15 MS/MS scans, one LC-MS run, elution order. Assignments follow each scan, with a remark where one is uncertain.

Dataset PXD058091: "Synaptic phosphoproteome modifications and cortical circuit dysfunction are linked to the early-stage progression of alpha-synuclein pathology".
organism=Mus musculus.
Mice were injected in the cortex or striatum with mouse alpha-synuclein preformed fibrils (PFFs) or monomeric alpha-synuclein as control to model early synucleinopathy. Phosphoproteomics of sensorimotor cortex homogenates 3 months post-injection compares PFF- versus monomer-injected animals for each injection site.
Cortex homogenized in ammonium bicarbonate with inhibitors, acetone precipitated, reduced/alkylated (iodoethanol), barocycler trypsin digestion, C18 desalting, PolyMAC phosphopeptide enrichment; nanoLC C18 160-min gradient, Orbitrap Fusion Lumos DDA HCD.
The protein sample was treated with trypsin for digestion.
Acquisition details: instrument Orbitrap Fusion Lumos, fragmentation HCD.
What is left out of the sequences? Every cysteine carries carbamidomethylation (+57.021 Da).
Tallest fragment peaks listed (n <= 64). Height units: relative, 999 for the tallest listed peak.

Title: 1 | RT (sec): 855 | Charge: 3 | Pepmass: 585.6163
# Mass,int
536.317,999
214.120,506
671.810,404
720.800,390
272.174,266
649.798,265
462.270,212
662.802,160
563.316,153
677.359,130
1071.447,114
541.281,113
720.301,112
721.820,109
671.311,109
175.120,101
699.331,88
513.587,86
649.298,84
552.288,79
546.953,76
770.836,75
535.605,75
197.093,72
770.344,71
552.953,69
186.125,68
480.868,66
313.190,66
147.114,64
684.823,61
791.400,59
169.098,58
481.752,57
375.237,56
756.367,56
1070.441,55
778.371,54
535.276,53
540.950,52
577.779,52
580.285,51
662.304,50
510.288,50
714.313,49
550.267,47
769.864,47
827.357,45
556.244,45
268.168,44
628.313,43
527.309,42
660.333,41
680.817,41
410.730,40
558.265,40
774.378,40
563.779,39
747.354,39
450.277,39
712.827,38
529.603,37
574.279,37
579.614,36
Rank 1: KLMHS[Phospho]SSLNNTSISR, 0.40 / KLMHSSS[Phospho]LNNTSISR, 0.30 / KLMHSS[Phospho]SLNNTSISR, 0.25
Source protein: Phosphodiesterase (Pde4b, B1AWC9)
Position in protein: 313-327
Ion assignments under the best match: y1 = 175.120, y3 = 375.237, y4 = 462.270, b4 = 510.288, prec-H3PO4+++ = 552.953, y5 = 563.316, prec-H2O+++ = 579.614, y6-NH3 = 660.333, y6 = 677.359, b13++ = 747.354, y7-NH3 = 774.378, y7 = 791.400

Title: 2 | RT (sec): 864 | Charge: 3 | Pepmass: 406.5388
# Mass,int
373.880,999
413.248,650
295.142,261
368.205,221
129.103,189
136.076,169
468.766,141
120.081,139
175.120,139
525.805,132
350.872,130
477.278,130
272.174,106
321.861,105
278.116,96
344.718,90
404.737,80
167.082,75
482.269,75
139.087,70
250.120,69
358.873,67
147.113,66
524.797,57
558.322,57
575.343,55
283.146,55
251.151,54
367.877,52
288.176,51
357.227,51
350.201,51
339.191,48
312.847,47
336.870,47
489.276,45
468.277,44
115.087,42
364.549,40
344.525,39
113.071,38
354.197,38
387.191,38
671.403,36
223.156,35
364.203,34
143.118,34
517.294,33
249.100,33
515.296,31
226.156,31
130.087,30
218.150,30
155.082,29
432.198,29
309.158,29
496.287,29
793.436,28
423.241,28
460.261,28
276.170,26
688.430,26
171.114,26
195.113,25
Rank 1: S[Phospho]PQHLFRPR, 0.99
Precursor error: +6.5 ppm
Bonds covered: 7 of 8
Source protein: Adenylate cyclase type 2 (Adcy2, Q80TL1)
Position in protein: 471-479
Residues whose order the peaks leave open: F6-R7
Ion assignments: immonium F = 120.081, b2-H3PO4 = 167.082, y1 = 175.120, int(HL-CO) = 223.156, int(HL) = 251.151, y2 = 272.174, y4++ = 288.176, b3-H3PO4 = 295.142, y5++ = 344.718, y8+++ = 350.872, prec-H3PO4+++ = 373.880, y6-NH3++ = 404.737, y6++ = 413.248, b4-H3PO4 = 432.198, y7-NH3++ = 468.766, y7++ = 477.278, y8-NH3++ = 517.294, y8++ = 525.805, y4-NH3 = 558.322, y4 = 575.343, y5-NH3 = 671.403, y5 = 688.430

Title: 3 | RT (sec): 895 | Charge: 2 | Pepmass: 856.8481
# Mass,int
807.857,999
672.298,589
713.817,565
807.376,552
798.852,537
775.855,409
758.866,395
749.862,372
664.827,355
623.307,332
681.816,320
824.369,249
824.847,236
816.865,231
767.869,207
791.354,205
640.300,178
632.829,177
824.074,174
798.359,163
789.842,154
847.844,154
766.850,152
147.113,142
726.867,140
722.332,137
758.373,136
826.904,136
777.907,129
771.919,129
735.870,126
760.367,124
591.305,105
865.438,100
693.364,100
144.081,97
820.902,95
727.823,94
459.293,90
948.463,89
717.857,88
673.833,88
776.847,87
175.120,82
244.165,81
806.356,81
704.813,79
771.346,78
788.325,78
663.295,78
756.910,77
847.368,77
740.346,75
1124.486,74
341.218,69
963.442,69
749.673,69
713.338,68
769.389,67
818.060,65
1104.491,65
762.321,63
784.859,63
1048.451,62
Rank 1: TST[Phospho]PVRS[Phospho]PGGSTMM[Oxidation]K, 0.30 / T[Phospho]STPVRS[Phospho]PGGSTM[Oxidation]MK, 0.25 / T[Phospho]STPVRS[Phospho]PGGSTMM[Oxidation]K, 0.20 / TS[Phospho]TPVRS[Phospho]PGGSTMM[Oxidation]K, 0.15 / another sequence or form, 0.10
Source protein: Paralemmin-1 (Palm, Q9Z0P4)
Position in protein: 151-165
Ion assignments under the best match: y1 = 147.113, y12-H3PO4++ = 623.307, y12-CH4SO++ = 640.300, y12-H2O++ = 663.295, y12++ = 672.298, y13-H3PO4++ = 713.817, b6 = 722.332, y8-CH4SO = 760.367, b7-H3PO4 = 791.354, y8-H2O = 806.356, prec-H3PO4++ = 807.857, y8 = 824.369, prec-CH4SO++ = 824.847, prec-H2O++ = 847.844

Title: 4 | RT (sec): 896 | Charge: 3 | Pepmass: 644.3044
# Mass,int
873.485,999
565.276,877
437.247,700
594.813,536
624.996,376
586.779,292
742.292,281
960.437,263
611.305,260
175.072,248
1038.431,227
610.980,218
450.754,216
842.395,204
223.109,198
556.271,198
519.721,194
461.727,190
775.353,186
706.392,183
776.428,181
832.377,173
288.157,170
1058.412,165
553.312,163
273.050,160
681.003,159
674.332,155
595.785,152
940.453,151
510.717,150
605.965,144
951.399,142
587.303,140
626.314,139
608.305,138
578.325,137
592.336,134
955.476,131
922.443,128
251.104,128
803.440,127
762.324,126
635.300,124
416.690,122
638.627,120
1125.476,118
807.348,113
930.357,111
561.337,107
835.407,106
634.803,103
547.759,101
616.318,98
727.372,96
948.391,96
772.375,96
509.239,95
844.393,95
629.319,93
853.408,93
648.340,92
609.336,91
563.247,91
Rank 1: KS[Phospho]MSLDMGQPSQANTKK, 0.55 / KSMS[Phospho]LDMGQPSQANTKK, 0.35
Source protein: Neurofibromin (Nf1, Q04690)
Position in protein: 2522-2538
Ion assignments under the best match: b8-H3PO4++ = 416.690, y8++ = 437.247, y5 = 561.337, prec-NH3+++ = 638.627, b6 = 742.292, b7-H3PO4 = 775.353, y7 = 776.428, b8-H3PO4 = 832.377, y8 = 873.485, b8 = 930.357, b9-H3PO4 = 960.437, b9 = 1058.412

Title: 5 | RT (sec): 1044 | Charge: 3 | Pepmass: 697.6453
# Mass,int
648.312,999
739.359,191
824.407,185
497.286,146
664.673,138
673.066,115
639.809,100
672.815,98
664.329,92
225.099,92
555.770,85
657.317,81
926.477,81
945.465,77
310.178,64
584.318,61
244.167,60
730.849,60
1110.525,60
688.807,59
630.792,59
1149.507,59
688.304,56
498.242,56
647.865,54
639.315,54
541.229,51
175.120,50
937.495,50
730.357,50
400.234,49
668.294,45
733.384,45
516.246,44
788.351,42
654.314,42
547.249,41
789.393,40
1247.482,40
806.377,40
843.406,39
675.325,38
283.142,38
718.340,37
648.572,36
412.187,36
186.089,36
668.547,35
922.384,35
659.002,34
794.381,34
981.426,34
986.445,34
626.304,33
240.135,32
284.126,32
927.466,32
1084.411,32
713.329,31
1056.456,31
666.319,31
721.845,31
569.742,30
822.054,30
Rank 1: ATQSQPADQELGS[Phospho]NSPPQR, 0.75 / ATQSQPADQELGSNS[Phospho]PPQR, 0.15
Source protein: Inactive dipeptidyl peptidase 10 (Dpp10, Q6NXK7)
Position in protein: 13-31
Ion assignments under the best match: y1 = 175.120, b3-H2O = 283.142, b3-NH3 = 284.126, y3 = 400.234, int(QPAD) = 412.187, y4 = 497.286, b5 = 516.246, int(PADQE) = 541.229, y5 = 584.318, int(PADQEL) = 654.314, b7-H2O = 666.319, y14-H3PO4++ = 739.359, y14++ = 788.351, y8-H3PO4 = 824.407, y8 = 922.384, y9-H3PO4 = 937.495, b10 = 1056.456

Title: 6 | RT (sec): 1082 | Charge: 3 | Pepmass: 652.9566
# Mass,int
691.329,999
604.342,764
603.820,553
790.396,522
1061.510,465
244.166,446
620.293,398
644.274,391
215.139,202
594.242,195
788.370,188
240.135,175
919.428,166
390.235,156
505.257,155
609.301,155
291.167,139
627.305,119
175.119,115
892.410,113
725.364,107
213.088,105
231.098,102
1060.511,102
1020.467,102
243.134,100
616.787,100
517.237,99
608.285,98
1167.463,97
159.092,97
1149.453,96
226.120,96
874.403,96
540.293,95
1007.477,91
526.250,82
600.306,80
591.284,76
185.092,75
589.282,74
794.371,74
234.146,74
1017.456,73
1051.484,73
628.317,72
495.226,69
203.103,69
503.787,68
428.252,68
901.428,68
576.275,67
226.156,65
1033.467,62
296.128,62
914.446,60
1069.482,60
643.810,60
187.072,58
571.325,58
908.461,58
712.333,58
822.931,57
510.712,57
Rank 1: EKGQTT[Phospho]PDTEVADDVGSK, 0.60 / EKGQT[Phospho]TPDTEVADDVGSK, 0.35
Source protein: Dystrophin-related protein 2 (Drp2, Q05AA6)
Position in protein: 905-922
Ion assignments under the best match: y2 = 234.146, b2-H2O = 240.135, y3 = 291.167, y4 = 390.235, y5 = 505.257, b9-H2O++ = 510.712, y12++ = 616.787, y6 = 620.293, b6-H3PO4 = 627.305, y7 = 691.329, y8 = 790.396, y9-H2O = 901.428, y9 = 919.428, b10-H3PO4 = 1069.482, b10-H2O = 1149.453, b10 = 1167.463

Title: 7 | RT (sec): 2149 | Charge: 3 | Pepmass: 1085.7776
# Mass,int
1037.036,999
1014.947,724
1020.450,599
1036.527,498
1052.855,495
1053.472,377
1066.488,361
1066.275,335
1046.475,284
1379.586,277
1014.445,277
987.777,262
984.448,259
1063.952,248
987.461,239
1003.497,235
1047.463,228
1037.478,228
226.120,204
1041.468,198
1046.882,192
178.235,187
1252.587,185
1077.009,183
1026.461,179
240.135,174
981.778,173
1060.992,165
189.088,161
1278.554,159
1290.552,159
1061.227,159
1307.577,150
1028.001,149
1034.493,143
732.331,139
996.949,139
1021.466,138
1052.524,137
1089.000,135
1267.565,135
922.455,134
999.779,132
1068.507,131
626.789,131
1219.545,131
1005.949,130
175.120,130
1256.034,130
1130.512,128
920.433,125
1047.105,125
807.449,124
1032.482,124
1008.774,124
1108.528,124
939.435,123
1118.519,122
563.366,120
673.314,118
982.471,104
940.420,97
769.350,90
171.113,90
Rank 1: TSIGS[Phospho]S[Phospho]SSEEYKQEDSQGSGEDEDFIRK, 0.20 / TSIGS[Phospho]SS[Phospho]SEEYKQEDSQGSGEDEDFIRK, 0.15 / TSIGS[Phospho]SSS[Phospho]EEYKQEDSQGSGEDEDFIRK, 0.15 / TSIGSS[Phospho]S[Phospho]SEEYKQEDSQGSGEDEDFIRK, 0.05 / another sequence or form, 0.45
Ion assignments under the best match: b2 = 189.088, y4 = 563.366, y11++ = 626.789, y6 = 807.449, y7 = 922.455, y17++ = 984.448, y8-NH3 = 1034.493, y9 = 1108.528, y19++ = 1130.512, y11 = 1252.587

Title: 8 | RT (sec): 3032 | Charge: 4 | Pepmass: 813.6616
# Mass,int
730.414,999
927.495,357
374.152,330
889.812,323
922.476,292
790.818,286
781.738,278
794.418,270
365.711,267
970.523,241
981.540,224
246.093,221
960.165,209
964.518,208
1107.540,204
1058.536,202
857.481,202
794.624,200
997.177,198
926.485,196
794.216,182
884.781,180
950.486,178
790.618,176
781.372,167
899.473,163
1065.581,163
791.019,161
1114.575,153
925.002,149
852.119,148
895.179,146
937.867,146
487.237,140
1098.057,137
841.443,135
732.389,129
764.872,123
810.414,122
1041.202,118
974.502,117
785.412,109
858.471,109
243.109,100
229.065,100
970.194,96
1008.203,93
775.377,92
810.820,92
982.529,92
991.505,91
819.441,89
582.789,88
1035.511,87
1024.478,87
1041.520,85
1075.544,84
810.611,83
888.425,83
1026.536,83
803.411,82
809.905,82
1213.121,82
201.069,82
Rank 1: MNQLLS[Phospho]RTPALS[Phospho]PQRPLTTQQPQSGTLK, 0.40 / MNQLLSRT[Phospho]PALS[Phospho]PQRPLTTQQPQSGTLK, 0.35 / MNQLLS[Phospho]RTPALSPQRPLT[Phospho]TQQPQSGTLK, 0.05 / another sequence or form, 0.20
Ion assignments under the best match: b2-NH3 = 229.065, b2 = 246.093, y7++ = 365.711, b3 = 374.152, b4 = 487.237, y7 = 730.414, y8-NH3 = 841.443, y8 = 858.471, y23+++ = 884.781, y24+++ = 922.476, y17-H3PO4++ = 925.002, y25+++ = 960.165, b8 = 1024.478, y20++ = 1114.575

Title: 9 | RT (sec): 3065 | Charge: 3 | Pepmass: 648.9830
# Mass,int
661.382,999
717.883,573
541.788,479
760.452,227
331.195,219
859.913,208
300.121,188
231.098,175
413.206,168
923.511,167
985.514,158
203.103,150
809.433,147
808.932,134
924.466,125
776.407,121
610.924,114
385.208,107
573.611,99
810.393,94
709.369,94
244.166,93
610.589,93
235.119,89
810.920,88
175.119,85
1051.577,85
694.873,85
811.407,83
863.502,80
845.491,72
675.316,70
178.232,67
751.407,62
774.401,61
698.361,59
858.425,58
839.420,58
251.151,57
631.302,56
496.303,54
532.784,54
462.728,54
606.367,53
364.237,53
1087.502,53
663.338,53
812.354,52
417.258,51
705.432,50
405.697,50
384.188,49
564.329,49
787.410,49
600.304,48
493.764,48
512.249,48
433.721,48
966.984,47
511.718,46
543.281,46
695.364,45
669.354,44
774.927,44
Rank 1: TES[Phospho]LPSAQQYVPFGGKR, 0.99
Precursor error: +6.6 ppm
Bonds covered: 10 of 16
Source protein: Rho guanine nucleotide exchange factor TIAM1 (Tiam1, Q60610)
Position in protein: 1405-1421
Residues whose order the peaks leave open: T1-E2, S3-L4, S6-Q8, G14-K16
Ion assignments: y1 = 175.119, a2 = 203.103, b2 = 231.098, b3-H3PO4 = 300.121, y6++ = 331.195, int(PSAQ) = 384.188, b4-H3PO4 = 413.206, y4 = 417.258, int(PSAQQ) = 512.249, y5 = 564.329, y6 = 661.382, y12++ = 669.354, int(PSAQQY) = 675.316, y13-NH3++ = 709.369, y13++ = 717.883, y7 = 760.452, y15-H3PO4++ = 808.932, y15-H3PO4++ iso1 = 809.433, y8 = 923.511, y9 = 1051.577, b10-H3PO4 = 1087.502

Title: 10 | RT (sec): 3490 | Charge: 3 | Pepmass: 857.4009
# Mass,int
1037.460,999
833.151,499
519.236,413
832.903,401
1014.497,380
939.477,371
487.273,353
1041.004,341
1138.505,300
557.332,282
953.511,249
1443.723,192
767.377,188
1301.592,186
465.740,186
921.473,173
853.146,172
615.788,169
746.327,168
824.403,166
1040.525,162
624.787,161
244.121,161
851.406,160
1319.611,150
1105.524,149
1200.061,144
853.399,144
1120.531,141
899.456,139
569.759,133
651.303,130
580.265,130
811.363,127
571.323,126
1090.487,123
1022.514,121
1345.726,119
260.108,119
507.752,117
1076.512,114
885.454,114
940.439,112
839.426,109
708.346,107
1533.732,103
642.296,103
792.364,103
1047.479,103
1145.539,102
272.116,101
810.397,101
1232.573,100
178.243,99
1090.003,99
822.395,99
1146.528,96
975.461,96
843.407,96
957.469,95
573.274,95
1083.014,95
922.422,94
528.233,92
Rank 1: KMQVPTAEEMSSLTPESS[Phospho]PELAK, 0.60 / KMQVPTAEEMSSLTPES[Phospho]SPELAK, 0.25
Source protein: Serine/threonine-protein kinase BRSK1 (Brsk1, Q5RJI5)
Position in protein: 570-592
Ion assignments under the best match: int(MQ) = 260.108, b4 = 487.273, b9++ = 507.752, y9++ = 519.236, int(PTAEE) = 528.233, y5 = 557.332, y10++ = 569.759, b10++ = 573.274, b12-H2O++ = 651.303, b14++ = 767.377, y7 = 811.363, b8 = 885.454, y9-H3PO4 = 939.477, b9 = 1014.497, y9 = 1037.460, y10-H3PO4 = 1040.525, y10 = 1138.505, b10 = 1145.539, b11 = 1232.573, b12-H2O = 1301.592, b12 = 1319.611, b14 = 1533.732

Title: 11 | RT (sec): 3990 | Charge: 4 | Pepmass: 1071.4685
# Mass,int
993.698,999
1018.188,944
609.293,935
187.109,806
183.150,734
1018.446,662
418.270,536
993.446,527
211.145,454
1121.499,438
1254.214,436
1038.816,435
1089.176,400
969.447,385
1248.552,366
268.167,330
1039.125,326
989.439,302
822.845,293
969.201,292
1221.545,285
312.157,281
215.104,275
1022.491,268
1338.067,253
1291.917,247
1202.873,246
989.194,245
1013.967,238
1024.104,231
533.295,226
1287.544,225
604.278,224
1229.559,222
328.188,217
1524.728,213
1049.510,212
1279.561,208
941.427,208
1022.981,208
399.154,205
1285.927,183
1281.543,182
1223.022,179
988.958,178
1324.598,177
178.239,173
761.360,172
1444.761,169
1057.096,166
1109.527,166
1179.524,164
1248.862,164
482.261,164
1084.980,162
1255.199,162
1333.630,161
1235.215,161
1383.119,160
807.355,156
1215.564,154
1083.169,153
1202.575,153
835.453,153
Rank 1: DVPLGPEDPKEEDGSFDYSDEDNKPLQGS[Phospho]QTS[Phospho]LDGTIK, 0.15 / DVPLGPEDPKEEDGSFDYS[Phospho]DEDNKPLQGSQTS[Phospho]LDGTIK, 0.05 / DVPLGPEDPKEEDGSFDYS[Phospho]DEDNKPLQGS[Phospho]QTSLDGTIK, 0.05 / DVPLGPEDPKEEDGSFDYSDEDNKPLQGS[Phospho]QT[Phospho]SLDGTIK, 0.05 / another sequence or form, 0.70
Ion assignments under the best match: a2 = 187.109, b2 = 215.104, b3 = 312.157, y4 = 418.270, b5 = 482.261, y5 = 533.295, y21-H3PO4++ = 1179.524

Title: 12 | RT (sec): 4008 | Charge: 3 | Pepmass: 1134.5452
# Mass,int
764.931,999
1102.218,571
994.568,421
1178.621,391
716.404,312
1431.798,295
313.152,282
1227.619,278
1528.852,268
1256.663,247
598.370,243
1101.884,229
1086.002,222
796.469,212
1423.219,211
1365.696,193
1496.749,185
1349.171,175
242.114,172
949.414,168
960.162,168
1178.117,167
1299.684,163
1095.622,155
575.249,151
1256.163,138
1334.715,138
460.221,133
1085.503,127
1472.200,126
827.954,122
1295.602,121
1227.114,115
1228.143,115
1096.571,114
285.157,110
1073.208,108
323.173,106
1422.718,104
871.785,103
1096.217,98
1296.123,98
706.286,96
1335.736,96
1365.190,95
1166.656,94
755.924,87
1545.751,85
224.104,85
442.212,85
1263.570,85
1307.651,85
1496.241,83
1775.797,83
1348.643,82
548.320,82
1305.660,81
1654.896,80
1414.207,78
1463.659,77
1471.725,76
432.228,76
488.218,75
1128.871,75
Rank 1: SPGAFDMSGVGGSLAESVGS[Phospho]PPPAATPTPTPPTRK, 0.98
Precursor error: +3.7 ppm
Bonds covered: 15 of 34
Source protein: Epsin-1 (Epn1, Q80VP1)
Position in protein: 434-468
Residues whose order the peaks leave open: S1-G3, S8-V10, G11-L14, A15-E16, S17-S20, P22-A24, P27-T28, P29-T30, P31-K35
Ion assignments: b3-H2O = 224.104, b3 = 242.114, a4 = 285.157, b4 = 313.152, a5 = 432.228, b5-H2O = 442.212, b5 = 460.221, int(PGAFD) = 488.218, y10++ = 548.320, b6 = 575.249, y5 = 598.370, b7 = 706.286, y14++ = 716.404, y15-H2O++ = 755.924, y15++ = 764.931, y7 = 796.469, y17-H3PO4++ = 827.954, b10 = 949.414, y9 = 994.568, y10 = 1095.622, prec-H3PO4+++ = 1101.884, prec-H3PO4+++ iso1 = 1102.218, prec-NH3+++ = 1128.871, y11 = 1166.656, y25-H3PO4++ = 1178.117, y25-H3PO4++ iso1 = 1178.621, y25++ = 1227.114, y25++ iso1 = 1227.619, y27-H3PO4++ = 1256.163, y27-H3PO4++ iso1 = 1256.663, b14 = 1263.570, y28-H3PO4++ = 1299.684, y29++ = 1414.207, y30-H3PO4++ = 1422.718, y30-H3PO4++ iso1 = 1423.219, y14 = 1431.798, b16 = 1463.659, y31-H3PO4++ = 1496.241, y31-H3PO4++ iso1 = 1496.749, y15 = 1528.852, y17-H3PO4 = 1654.896, b20-H3PO4 = 1775.797

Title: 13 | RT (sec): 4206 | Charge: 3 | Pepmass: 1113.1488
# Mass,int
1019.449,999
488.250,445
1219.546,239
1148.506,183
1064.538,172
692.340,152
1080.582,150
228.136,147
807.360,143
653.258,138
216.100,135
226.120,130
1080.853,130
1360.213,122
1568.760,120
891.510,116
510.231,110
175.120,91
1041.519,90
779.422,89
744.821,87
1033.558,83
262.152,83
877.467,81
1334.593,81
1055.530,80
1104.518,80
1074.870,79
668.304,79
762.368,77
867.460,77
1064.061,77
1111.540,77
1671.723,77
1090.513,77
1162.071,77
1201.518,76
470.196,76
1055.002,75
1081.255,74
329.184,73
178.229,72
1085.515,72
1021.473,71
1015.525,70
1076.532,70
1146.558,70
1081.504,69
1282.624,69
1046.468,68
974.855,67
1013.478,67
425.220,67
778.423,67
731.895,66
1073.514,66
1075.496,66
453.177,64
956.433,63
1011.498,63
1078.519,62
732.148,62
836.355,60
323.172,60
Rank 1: SQLQALHIGMDSSSIGS[Phospho]GPGDAEPDDGFPESR, 0.50 / SQLQALHIGMDS[Phospho]SSIGSGPGDAEPDDGFPESR, 0.15 / SQLQALHIGMDSSS[Phospho]IGSGPGDAEPDDGFPESR, 0.15 / SQLQALHIGMDSS[Phospho]SIGSGPGDAEPDDGFPESR, 0.10
Source protein: Rho-associated protein kinase 2 (Rock2, P70336)
Position in protein: 1121-1152
Ion assignments under the best match: y1 = 175.120, b2 = 216.100, y2 = 262.152, b3 = 329.184, y4 = 488.250, y9++ = 510.231, y6 = 692.340, y14++ = 744.821, b7 = 778.423, y7 = 807.360, y17-H3PO4++ = 836.355, b8 = 891.510, y9 = 1019.449, y11-H2O = 1201.518

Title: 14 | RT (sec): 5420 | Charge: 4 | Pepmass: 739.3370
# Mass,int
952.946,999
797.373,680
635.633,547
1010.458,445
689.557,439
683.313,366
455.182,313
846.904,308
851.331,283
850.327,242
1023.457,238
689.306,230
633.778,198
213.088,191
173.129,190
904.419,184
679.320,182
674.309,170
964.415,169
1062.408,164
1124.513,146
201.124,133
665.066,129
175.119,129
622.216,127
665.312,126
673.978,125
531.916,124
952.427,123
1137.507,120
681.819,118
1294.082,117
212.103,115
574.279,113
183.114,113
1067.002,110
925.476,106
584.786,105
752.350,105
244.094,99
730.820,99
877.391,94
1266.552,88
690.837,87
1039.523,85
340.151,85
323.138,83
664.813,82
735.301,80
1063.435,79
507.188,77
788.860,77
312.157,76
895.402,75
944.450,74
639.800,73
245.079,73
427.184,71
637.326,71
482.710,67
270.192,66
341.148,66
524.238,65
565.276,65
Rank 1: SLPS[Phospho]LEDIDPDVLDSMHSLGCFRDR, 0.90 / S[Phospho]LPSLEDIDPDVLDSMHSLGCFRDR, 0.05
Precursor error: +6.8 ppm
Bonds covered: 12 of 24
Source protein: Serine/threonine-protein kinase BRSK2 (Brsk2, Q69Z98)
Position in protein: 292-316
Residues whose order the peaks leave open: S1-L2, P3-E6, L13-D14, H17-D24
Ion assignments under the best match: a2 = 173.129, y1 = 175.119, b2-H2O = 183.114, b2 = 201.124, int(DP) = 213.088, int(ED) = 245.079, int(PDV) = 312.157, int(DPDV) = 427.184, int(PS[Phospho]LE) = 507.188, y13+++ = 531.916, y9-H2O++ = 565.276, y9++ = 574.279, int(PS[Phospho]LED) = 622.216, y16+++ = 635.633, y10++ = 639.800, y17+++ = 673.978, y11-H2O++ = 674.309, y11++ = 683.313, y23++++ = 689.306, y23++++ iso1 = 689.557, int(PS[Phospho]LEDI) = 735.301, y13-NH3++ = 788.860, y13++ = 797.373, y14++ = 846.904, y15++ = 904.419, y16++ = 952.946, y17++ = 1010.458, y18++ = 1067.002, y19++ = 1124.513

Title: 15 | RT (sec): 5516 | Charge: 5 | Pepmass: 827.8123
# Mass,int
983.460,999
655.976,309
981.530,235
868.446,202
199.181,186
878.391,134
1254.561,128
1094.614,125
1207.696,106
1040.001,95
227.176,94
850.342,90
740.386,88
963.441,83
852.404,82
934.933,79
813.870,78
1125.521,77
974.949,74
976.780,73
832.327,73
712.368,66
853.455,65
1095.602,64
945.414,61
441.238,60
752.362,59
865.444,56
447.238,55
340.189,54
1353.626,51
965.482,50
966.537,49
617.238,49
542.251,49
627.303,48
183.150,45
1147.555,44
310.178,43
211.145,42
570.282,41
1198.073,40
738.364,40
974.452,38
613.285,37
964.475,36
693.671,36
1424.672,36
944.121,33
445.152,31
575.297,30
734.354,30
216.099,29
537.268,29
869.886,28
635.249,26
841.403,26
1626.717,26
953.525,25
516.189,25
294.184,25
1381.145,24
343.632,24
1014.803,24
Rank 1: IIPTLEEGLQLPS[Phospho]PTATSQLPLESDAVECLNYQHYK, 0.90 / IIPTLEEGLQLPSPT[Phospho]ATSQLPLESDAVECLNYQHYK, 0.05
Precursor error: +8.3 ppm
Bonds covered: 20 of 35
Source protein: Heterogeneous nuclear ribonucleoprotein K (Hnrnpk, P61979)
Position in protein: 104-139
Residues whose order the peaks leave open: P3-Q10, P12-A16, S18-Q19, S24-D25, Y35-K36
Ion assignments under the best match: int(IP-CO) = 183.150, a2 = 199.181, int(IP) = 211.145, int(SQ) = 216.099, b2 = 227.176, y2 = 310.178, int(PLE) = 340.189, int(PTLE) = 441.238, y3 = 447.238, int(PLESD) = 542.251, int(PTLEE) = 570.282, y4 = 575.297, int(PLESDA) = 613.285, int(PTLEEG) = 627.303, int(PS[Phospho]PTAT) = 635.249, y16+++ = 655.976, y17+++ = 693.671, y5 = 738.364, y13++ = 813.870, y6 = 852.404, y14++ = 878.391, y15++ = 934.933, y7 = 965.482, y16-H2O++ = 974.452, y16-NH3++ = 974.949, y25+++ = 976.780, y16++ = 983.460, y17++ = 1040.001, b10 = 1094.614, y8 = 1125.521, y19++ = 1147.555, y20++ = 1198.073, b11 = 1207.696, y9 = 1254.561, y10 = 1353.626, y11 = 1424.672, y13 = 1626.717